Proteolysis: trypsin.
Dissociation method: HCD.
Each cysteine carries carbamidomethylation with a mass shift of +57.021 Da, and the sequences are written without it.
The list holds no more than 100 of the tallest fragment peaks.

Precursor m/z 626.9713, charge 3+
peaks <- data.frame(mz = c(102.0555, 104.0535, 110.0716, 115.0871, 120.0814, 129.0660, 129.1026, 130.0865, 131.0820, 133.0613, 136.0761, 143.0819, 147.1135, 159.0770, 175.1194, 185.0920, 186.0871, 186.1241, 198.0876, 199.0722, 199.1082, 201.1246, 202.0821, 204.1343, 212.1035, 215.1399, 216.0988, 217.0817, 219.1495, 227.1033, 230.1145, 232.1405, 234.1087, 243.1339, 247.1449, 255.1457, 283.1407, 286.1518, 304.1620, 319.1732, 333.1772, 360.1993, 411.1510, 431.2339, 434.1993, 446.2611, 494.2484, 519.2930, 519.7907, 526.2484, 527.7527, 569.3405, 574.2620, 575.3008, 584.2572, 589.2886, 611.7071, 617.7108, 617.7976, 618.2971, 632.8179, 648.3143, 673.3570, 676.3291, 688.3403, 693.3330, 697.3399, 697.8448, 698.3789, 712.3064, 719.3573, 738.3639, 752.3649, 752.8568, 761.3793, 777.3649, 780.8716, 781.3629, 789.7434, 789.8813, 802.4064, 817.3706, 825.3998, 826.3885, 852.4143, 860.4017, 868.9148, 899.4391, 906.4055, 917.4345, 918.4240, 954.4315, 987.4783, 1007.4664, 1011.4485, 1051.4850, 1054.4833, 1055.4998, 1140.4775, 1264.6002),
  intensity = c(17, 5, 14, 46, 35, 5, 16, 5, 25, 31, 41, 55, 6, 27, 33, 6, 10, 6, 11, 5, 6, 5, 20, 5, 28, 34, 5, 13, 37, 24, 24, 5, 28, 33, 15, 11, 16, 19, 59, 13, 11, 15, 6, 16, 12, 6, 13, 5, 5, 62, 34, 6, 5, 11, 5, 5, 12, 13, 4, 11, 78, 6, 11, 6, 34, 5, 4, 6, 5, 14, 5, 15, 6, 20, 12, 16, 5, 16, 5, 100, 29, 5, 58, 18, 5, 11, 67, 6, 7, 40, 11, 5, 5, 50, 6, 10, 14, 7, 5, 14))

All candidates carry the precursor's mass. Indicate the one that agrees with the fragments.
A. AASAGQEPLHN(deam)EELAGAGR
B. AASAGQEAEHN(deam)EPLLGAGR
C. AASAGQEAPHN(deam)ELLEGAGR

AASAGQEPLHN(deam)EELAGAGR, listed as A.

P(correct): 99%
Ion assignments:
* 789.8813 = y15(2+)
* 632.8179 = y12(2+)
* 868.9148 = y17(2+)
* 143.0819 = b2
* 115.0871 = a2
* 917.4345 = y9
* 527.7527 = y10(2+)
* 688.3403 = y13-H2O(2+)
* 215.1399 = internal EL-CO
* 243.1339 = internal EL
* 175.1194 = y1
* 802.4064 = y8
* 212.1035 = b3-H2O
* 159.0770 = internal AS
* 131.0820 = internal AS-CO
* 230.1145 = b3
* 227.1033 = internal EP
* 752.8568 = y14-NH3(2+)
* 286.1518 = y3-NH3
* 102.0555 = immonium E
* 431.2339 = y5
* 781.3629 = y15-NH3(2+)
* 283.1407 = b4-H2O
* 360.1993 = y4
* 1054.4833 = y10
* 110.0716 = immonium H
* 198.0876 = internal SAG-H2O
* 673.3570 = y7
* 860.4017 = y17-NH3(2+)
* 186.0871 = internal GQ
* 199.1082 = internal EP-CO
* 752.3649 = y14-H2O(2+)
* 697.8448 = y13(2+) iso1
* 216.0988 = internal SAG
* 129.0660 = internal AG
* 232.1405 = y2
* 780.8716 = y15-H2O(2+)
* 697.3399 = y13(2+)